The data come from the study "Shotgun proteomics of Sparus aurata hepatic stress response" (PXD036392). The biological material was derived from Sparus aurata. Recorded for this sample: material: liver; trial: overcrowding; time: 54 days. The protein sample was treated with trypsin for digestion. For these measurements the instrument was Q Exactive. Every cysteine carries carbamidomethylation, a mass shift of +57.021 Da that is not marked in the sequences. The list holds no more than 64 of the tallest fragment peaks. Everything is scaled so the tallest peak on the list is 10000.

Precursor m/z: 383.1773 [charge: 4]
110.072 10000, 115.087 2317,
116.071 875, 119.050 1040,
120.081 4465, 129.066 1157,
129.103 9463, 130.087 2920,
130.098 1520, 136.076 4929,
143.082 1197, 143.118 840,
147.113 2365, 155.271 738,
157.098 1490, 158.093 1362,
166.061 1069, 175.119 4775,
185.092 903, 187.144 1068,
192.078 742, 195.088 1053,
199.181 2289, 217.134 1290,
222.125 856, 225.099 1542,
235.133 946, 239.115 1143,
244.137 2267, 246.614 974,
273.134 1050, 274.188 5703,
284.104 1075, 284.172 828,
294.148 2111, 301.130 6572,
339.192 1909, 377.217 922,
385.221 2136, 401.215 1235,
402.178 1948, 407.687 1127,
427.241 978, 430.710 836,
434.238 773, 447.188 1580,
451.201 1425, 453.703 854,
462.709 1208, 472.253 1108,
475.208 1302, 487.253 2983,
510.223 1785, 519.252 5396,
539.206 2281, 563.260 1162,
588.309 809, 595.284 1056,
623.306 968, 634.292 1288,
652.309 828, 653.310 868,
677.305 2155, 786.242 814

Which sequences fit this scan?
1. YHTINSHNCEVR - confident

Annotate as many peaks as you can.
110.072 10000 [immonium H], 115.087 2317 [?],
116.071 875 [?], 119.050 1040 [?],
120.081 4465 [?], 129.066 1157 [?],
129.103 9463 [?], 130.087 2920 [?],
130.098 1520 [?], 136.076 4929 [immonium Y],
143.082 1197 [?], 143.118 840 [?],
147.113 2365 [?], 155.271 738 [?],
157.098 1490 [?], 158.093 1362 [y1-NH3],
166.061 1069 [?], 175.119 4775 [y1],
185.092 903 [?], 187.144 1068 [?],
192.078 742 [?], 195.088 1053 [?],
199.181 2289 [?], 217.134 1290 [?],
222.125 856 [?], 225.099 1542 [?],
235.133 946 [?], 239.115 1143 [?],
244.137 2267 [?], 246.614 974 [?],
273.134 1050 [a2], 274.188 5703 [y2],
284.104 1075 [?], 284.172 828 [?],
294.148 2111 [?], 301.130 6572 [b2],
339.192 1909 [?], 377.217 922 [?],
385.221 2136 [y3-H2O], 401.215 1235 [?],
402.178 1948 [b3], 407.687 1127 [y6++],
427.241 978 [?], 430.710 836 [?],
434.238 773 [?], 447.188 1580 [?],
451.201 1425 [y7++], 453.703 854 [?],
462.709 1208 [?], 472.253 1108 [?],
475.208 1302 [?], 487.253 2983 [?],
510.223 1785 [?], 519.252 5396 [?],
539.206 2281 [?], 563.260 1162 [y4],
588.309 809 [?], 595.284 1056 [?],
623.306 968 [?], 634.292 1288 [?],
652.309 828 [?], 653.310 868 [?],
677.305 2155 [y5], 786.242 814 [?]